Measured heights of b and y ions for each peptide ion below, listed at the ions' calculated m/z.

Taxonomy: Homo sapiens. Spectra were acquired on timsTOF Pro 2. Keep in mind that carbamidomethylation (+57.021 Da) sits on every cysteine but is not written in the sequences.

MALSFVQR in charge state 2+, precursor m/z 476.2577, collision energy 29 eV
m/z=402.246 | height=79 | ion=y3
m/z=403.201 | height=64 | ion=b4
m/z=549.314 | height=51 | ion=y4
m/z=636.346 | height=100 | ion=y5
m/z=749.430 | height=95 | ion=y6
m/z=820.468 | height=81 | ion=y7

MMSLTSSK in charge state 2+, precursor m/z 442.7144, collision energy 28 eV
m/z=234.145 | height=43 | ion=y2
m/z=263.088 | height=30 | ion=b2
m/z=321.177 | height=44 | ion=y3
m/z=422.225 | height=77 | ion=y4
m/z=535.309 | height=14 | ion=y5
m/z=622.341 | height=100 | ion=y6
m/z=753.381 | height=19 | ion=y7

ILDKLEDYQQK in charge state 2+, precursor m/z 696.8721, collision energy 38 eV
m/z=275.171 | height=40 | ion=y2
m/z=470.297 | height=76 | ion=b4
m/z=566.293 | height=100 | ion=y4
m/z=810.363 | height=31 | ion=y6
m/z=923.447 | height=13 | ion=y7
m/z=1166.569 | height=86 | ion=y9
m/z=1279.653 | height=19 | ion=y10

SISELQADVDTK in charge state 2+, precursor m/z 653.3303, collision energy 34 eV
m/z=201.123 | height=22 | ion=b2
m/z=248.160 | height=10 | ion=y2
m/z=288.155 | height=4 | ion=b3
m/z=363.187 | height=45 | ion=y3
m/z=417.198 | height=19 | ion=b4
m/z=462.256 | height=74 | ion=y4
m/z=530.282 | height=18 | ion=b5
m/z=577.283 | height=69 | ion=y5
m/z=648.320 | height=60 | ion=y6
m/z=658.341 | height=11 | ion=b6
m/z=776.378 | height=39 | ion=y7
m/z=889.463 | height=30 | ion=y8
m/z=1018.505 | height=5 | ion=y9
m/z=1105.537 | height=100 | ion=y10